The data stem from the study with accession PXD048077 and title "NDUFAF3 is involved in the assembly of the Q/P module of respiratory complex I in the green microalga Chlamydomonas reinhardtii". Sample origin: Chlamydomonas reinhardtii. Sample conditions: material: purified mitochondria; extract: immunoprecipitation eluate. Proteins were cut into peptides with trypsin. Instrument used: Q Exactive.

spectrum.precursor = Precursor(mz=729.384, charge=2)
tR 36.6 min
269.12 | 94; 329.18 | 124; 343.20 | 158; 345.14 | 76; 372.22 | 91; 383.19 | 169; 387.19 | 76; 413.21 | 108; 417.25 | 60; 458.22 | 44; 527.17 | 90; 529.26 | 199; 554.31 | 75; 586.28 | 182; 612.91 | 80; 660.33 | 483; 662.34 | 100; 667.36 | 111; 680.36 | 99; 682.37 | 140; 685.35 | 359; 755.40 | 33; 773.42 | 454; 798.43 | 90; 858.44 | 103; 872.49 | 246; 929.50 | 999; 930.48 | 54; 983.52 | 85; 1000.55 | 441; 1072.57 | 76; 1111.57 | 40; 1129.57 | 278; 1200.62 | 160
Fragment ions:
417.25 → y3+ +LER
660.33 → y6+ +GAD
773.42 → y7+ +L
872.49 → y8+ +V
929.50 → y9+ +G
1000.55 → y10+ +A
1129.57 → y11+ +E
1200.62 → y12+ +A
329.18 → b4+
458.22 → b5+ +E
529.26 → b6+ +A
586.28 → b7+ +G
685.35 → b8+ +V
798.43 → b9+ +L
755.40 → y7-H2O+
983.52 → y10-NH3+
1111.57 → y11-H2O+
Candidate sequences:
1. SGLAEAGVLGADLER [0.99]
PTMs: none | Formula: C61H104N18O23 | Protein: RNB domain-containing protein (CHLRE_03g208100v5, A0A2K3DYW2) | Measured neutral mass: 1456.753 Da